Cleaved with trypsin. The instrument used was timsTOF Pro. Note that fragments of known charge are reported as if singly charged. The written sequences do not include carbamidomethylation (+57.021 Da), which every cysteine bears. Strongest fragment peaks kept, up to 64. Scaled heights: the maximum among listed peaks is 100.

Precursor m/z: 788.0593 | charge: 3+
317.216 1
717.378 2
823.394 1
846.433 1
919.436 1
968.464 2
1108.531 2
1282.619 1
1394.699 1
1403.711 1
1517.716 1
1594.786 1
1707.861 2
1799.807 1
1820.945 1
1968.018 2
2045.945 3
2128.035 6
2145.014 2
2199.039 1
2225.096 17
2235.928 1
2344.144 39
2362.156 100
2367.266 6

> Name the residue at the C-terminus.
Residue: lysine (K).

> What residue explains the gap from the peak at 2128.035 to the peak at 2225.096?
gap=97.061; residue=proline (P); residue mass=97.053

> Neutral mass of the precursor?
A neutral mass of 2361.156 Da follows from (m/z − 1.00728) × 3.

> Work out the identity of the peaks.
- precursor, 2362.16
- y20, 2225.10
- y19, 2128.04
- b18, 2045.95
- y16, 1707.86
- b8, 968.46
- b19, 2145.01
- y7, 717.38
- y18, 1968.02
- b20^2+, 1108.53
- y15, 1594.79
- b13, 1517.72
- b20-NH3, 2199.04
- y13, 1394.70
- b16-H2O, 1799.81
- y17, 1820.95
- y3, 317.22
- b14^2+, 823.39

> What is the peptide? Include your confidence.
HPCFIIAEIGQNHQGDIDVAK
Probability: 0.99

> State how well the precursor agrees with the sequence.
By calculation the m/z is 788.0585, which means an error of +1.1 ppm.

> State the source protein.
N-acetylneuraminate-9-phosphate synthase (Nans, Q99J77), residues 17 to 37.

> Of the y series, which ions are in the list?
y3, y7, y13, y15, y16, y17, y18, y19 and y20.